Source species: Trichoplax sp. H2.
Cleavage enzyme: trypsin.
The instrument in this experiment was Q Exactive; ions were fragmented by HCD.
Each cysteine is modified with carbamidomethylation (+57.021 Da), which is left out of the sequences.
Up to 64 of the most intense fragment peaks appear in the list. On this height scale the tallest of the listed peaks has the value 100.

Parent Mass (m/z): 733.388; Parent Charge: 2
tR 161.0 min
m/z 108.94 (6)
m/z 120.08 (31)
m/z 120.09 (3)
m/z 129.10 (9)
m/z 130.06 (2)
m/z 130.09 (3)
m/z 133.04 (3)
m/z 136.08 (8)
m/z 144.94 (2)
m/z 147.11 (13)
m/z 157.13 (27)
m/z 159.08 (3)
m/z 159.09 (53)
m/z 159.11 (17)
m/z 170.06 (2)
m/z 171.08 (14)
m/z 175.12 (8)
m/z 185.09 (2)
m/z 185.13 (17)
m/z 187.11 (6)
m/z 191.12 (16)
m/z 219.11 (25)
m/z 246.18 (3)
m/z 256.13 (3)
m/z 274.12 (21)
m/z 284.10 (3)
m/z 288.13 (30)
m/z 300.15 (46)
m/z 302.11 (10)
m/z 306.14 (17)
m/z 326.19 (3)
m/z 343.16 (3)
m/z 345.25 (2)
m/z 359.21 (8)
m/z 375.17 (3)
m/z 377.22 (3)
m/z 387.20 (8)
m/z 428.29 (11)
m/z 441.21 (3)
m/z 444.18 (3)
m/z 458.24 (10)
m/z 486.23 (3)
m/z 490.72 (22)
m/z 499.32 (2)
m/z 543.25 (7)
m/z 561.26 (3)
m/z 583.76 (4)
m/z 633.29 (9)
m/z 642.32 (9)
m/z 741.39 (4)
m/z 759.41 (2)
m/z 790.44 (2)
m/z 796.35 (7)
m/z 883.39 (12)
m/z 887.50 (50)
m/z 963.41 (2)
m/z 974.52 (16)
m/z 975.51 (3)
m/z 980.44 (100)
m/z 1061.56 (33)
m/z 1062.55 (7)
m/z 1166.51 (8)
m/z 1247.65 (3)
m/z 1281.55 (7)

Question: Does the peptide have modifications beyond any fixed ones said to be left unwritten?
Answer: Negative.

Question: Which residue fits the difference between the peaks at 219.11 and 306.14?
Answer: The difference is 87.03, which corresponds to serine (S), residue mass 87.03.

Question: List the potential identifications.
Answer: FASVSSPGPQYVVK, confident, 99%

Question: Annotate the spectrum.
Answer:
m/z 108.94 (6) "?"
m/z 120.08 (31) "imm. F"
m/z 120.09 (3) "?"
m/z 129.10 (9) "y1-H2O+"
m/z 130.06 (2) "?"
m/z 130.09 (3) "y1-NH3+"
m/z 133.04 (3) "?"
m/z 136.08 (8) "imm. Y"
m/z 144.94 (2) "?"
m/z 147.11 (13) "y1+"
m/z 157.13 (27) "?"
m/z 159.08 (3) "?"
m/z 159.09 (53) "?"
m/z 159.11 (17) "?"
m/z 170.06 (2) "?"
m/z 171.08 (14) "?"
m/z 175.12 (8) "?"
m/z 185.09 (2) "?"
m/z 185.13 (17) "?"
m/z 187.11 (6) "?"
m/z 191.12 (16) "a2+"
m/z 219.11 (25) "b2+"
m/z 246.18 (3) "y2+"
m/z 256.13 (3) "?"
m/z 274.12 (21) "?"
m/z 284.10 (3) "?"
m/z 288.13 (30) "b3-H2O+"
m/z 300.15 (46) "?"
m/z 302.11 (10) "?"
m/z 306.14 (17) "b3+"
m/z 326.19 (3) "?"
m/z 343.16 (3) "?"
m/z 345.25 (2) "y3+"
m/z 359.21 (8) "?"
m/z 375.17 (3) "?"
m/z 377.22 (3) "?"
m/z 387.20 (8) "b4-H2O+"
m/z 428.29 (11) "?"
m/z 441.21 (3) "?"
m/z 444.18 (3) "?"
m/z 458.24 (10) "?"
m/z 486.23 (3) "?"
m/z 490.72 (22) "?"
m/z 499.32 (2) "?"
m/z 543.25 (7) "int(PGPQY)"
m/z 561.26 (3) "b6-H2O+"
m/z 583.76 (4) "?"
m/z 633.29 (9) "?"
m/z 642.32 (9) "int(PGPQYV)"
m/z 741.39 (4) "?"
m/z 759.41 (2) "?"
m/z 790.44 (2) "y7+"
m/z 796.35 (7) "?"
m/z 883.39 (12) "?"
m/z 887.50 (50) "y8+"
m/z 963.41 (2) "?"
m/z 974.52 (16) "y9+"
m/z 975.51 (3) "?"
m/z 980.44 (100) "?"
m/z 1061.56 (33) "y10+"
m/z 1062.55 (7) "?"
m/z 1166.51 (8) "?"
m/z 1247.65 (3) "y12+"
m/z 1281.55 (7) "?"
Likely also present: AIDWPSYSNQER, charge 2, m/z 733.34; its peaks: y1+ = 175.12, b2+ = 185.13, b3+ = 300.15, b4+ = 486.23, y5+ = 633.29, y6+ = 796.35, y7+ = 883.39, y8+ = 980.44, y9+ = 1166.51, y10+ = 1281.55